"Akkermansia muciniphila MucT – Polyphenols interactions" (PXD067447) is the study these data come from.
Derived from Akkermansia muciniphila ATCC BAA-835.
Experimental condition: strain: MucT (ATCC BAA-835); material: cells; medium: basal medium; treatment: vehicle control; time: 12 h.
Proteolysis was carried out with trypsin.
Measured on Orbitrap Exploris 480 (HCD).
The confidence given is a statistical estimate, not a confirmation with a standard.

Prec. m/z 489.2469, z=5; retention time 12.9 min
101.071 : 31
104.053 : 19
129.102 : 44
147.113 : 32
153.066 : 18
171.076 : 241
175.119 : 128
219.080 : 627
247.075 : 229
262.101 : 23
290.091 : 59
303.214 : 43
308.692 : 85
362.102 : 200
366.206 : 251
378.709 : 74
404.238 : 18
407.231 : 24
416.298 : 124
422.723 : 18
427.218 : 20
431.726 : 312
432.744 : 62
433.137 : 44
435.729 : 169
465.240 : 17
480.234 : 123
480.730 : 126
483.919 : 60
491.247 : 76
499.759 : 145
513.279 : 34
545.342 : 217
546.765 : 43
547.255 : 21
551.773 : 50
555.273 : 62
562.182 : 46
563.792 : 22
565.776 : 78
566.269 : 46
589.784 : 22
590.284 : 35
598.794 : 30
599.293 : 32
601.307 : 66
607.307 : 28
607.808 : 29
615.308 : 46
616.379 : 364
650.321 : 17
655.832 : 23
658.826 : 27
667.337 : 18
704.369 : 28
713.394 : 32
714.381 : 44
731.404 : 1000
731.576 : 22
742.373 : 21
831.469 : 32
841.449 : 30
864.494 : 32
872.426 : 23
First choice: CWVNKRDEVVSQQNSRPSGPR [good, 90%]
Calculated mass: 2441.1982 Da
Mass error: -0.0 ppm
Share of listed intensity explained: 19%
Bonds covered: 9 of 20
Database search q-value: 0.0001
Source protein: Small ribosomal subunit protein uS3 (rpsC, B2UMT3)
Position in protein: 202-222
Protein's organism: Akkermansia muciniphila
Residues whose order the peaks leave open: C1-W2, V3-V9, S15-R16, P17-P20
Labelled peaks: 101.071 [imm Q], 175.119 [y1], 262.101 [a2], 290.091 [b2], 378.709 [y7 2+], 427.218 [y8-NH3 2+], 435.729 [y8 2+], 491.247 [y9-NH3 2+], 499.759 [y9 2+], 513.279 [y5], 555.273 [y10-NH3 2+], 563.792 [y10 2+], 565.776 [b9 2+], 598.794 [y11-NH3 2+], 599.293 [y11-NH3 2+ iso1], 607.307 [y11 2+], 607.808 [y11 2+ iso1], 615.308 [b10 2+], 650.321 [b11-NH3 2+], 658.826 [b11 2+]